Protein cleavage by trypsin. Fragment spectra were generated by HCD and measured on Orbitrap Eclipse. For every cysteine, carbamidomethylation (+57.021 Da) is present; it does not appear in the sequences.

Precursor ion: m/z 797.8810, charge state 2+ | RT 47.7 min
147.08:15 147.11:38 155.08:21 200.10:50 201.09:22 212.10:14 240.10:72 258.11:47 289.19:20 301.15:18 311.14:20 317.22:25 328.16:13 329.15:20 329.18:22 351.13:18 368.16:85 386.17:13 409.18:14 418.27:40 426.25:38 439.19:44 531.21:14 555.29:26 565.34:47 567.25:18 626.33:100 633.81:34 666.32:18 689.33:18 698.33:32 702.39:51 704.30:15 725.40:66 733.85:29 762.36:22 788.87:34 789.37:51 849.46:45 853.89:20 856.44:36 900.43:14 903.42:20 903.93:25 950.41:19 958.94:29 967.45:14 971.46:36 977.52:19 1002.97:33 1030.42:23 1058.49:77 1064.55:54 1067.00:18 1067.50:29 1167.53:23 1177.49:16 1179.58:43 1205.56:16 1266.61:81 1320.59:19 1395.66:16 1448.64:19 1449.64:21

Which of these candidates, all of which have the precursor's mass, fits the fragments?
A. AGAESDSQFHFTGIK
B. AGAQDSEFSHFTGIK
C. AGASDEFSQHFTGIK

Answer: A

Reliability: secure
Annotated peaks: y1 = 147.11, b3 = 200.10, int. AE = 201.09, int. GAE-18 = 240.10, int. GAE = 258.11, a4 = 301.15, b4-18 = 311.14, y3 = 317.22, b4 = 329.15, y4 = 418.27, b6 = 531.21, y5 = 565.34, y11^2+ = 633.81, y12-18^2+ = 689.33, y12^2+ = 698.33, y6 = 702.39, y13^2+ = 733.85, y14^2+ = 762.36, prec-18^2+ = 788.87, prec-17^2+ = 789.37, y7 = 849.46, y8 = 977.52, b10 = 1030.42, y9 = 1064.55, b11 = 1177.49, y10 = 1179.58, y11 = 1266.61, y12 = 1395.66, b14 = 1448.64, b14 isotope = 1449.64